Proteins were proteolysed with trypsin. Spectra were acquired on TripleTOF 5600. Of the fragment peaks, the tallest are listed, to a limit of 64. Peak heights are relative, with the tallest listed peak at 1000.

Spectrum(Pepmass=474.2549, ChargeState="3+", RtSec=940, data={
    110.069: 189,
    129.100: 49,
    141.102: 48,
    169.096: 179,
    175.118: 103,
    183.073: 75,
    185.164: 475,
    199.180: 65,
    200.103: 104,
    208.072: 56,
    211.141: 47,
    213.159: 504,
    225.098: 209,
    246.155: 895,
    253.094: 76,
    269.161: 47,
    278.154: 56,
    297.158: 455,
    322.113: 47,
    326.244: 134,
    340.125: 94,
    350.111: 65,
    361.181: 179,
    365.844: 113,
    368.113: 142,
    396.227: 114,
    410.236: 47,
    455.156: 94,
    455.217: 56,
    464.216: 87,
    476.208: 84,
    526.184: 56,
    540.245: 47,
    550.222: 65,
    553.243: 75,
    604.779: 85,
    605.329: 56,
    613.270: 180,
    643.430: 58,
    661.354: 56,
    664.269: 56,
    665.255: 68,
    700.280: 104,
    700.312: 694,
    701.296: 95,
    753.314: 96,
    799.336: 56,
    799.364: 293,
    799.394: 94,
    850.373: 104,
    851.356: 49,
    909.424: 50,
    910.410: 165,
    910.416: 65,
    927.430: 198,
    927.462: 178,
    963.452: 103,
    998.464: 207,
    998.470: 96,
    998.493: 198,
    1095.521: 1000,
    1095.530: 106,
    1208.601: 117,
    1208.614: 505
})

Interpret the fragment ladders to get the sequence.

The uncharged mass of the precursor at m/z 474.2549 (3+) is 1419.743 Da.

Start at 19.018 (water plus a proton) and follow the y series from the C-terminus:
y1 175.118: +156.100 = R
y2 246.155: +71.037 = A
y3 361.181: +115.026 = D
y4 476.208: +115.027 = D
y5 613.270: +137.062 = H
y6 700.312: +87.042 = S
y7 799.364: +99.052 = V
y8 927.430: +128.066 = Q
y9 998.464: +71.034 = A
y10 1095.521: +97.057 = P
y11 1208.601: +113.080 = L/I
Step from the last y ion to MH+: 212.15 = maybe L/I + V; order not shown

b series from the N-terminal end, starting value H+ (1.007):
b2 213.159: +212.152 = maybe L/I + V; order not shown
b3 326.244: +113.085 = L/I

That gives <212.152>LPAQVSHDDAR; these steps do not settle the rest. L is written for L/I.

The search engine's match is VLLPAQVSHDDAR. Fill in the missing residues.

The gap of 212.152 is VL, calculated 212.152.
Whole peptide: calculated 1419.747 Da, measured 1419.743.

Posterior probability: 99%
Identified fragments:
y1 175.118
y2 246.155
y3 361.181
y4 476.208
y5 613.270
y6 700.312
y7 799.364
y8 927.430
y8²⁺ 464.216
y9 998.464
y10 1095.521
y10³⁺ 365.844
y11 1208.601
y12²⁺ 661.354
b2 213.159
b3 326.244
y8-H2O 909.424
y8-NH3 910.410
y8-H2O²⁺ 455.217
a2 185.164
PA-CO internal 141.102
PA internal 169.096
AQ internal 200.103
SH internal 225.098
HD internal 253.094
PAQ internal 297.158
SHD-H2O internal 322.113
SHD internal 340.125
PAQV internal 396.227
LPAQ internal 410.236
immonium H 110.069